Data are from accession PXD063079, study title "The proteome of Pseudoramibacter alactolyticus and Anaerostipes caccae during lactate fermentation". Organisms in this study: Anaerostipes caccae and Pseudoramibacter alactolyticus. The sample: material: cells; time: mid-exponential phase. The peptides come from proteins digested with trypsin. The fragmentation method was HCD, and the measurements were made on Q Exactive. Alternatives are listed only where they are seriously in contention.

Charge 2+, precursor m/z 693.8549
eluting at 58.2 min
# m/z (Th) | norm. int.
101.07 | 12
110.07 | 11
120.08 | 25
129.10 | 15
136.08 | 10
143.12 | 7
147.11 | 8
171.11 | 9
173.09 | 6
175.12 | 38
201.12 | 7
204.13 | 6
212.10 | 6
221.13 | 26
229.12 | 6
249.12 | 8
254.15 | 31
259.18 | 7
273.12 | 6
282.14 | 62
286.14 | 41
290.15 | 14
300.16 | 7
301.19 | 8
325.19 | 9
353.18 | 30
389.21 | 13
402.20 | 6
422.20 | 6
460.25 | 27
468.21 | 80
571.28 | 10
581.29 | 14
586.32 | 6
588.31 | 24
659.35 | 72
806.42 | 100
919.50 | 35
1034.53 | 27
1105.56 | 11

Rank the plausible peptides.
[-17.0265]-QAVADLFAQAVDR (prob. 99%)

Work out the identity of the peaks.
{"806.42": "y7", "468.21": "b5", "659.35": "y6", "282.14": "b3", "286.14": "internal VAD", "175.12": "y1", "919.50": "y8", "254.15": "a3", "353.18": "b4", "460.25": "y4", "1034.53": "y9", "120.08": "immonium F", "588.31": "y5", "290.15": "y2", "581.29": "b6", "389.21": "y3", "101.07": "immonium Q", "1105.56": "y10", "571.28": "y5-NH3", "325.19": "a4", "171.11": "internal AV", "143.12": "internal AV-CO", "201.12": "internal DL-CO", "300.16": "internal ADL", "229.12": "internal DL", "273.12": "y2-NH3"}

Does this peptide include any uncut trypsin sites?
Missed sites: 0.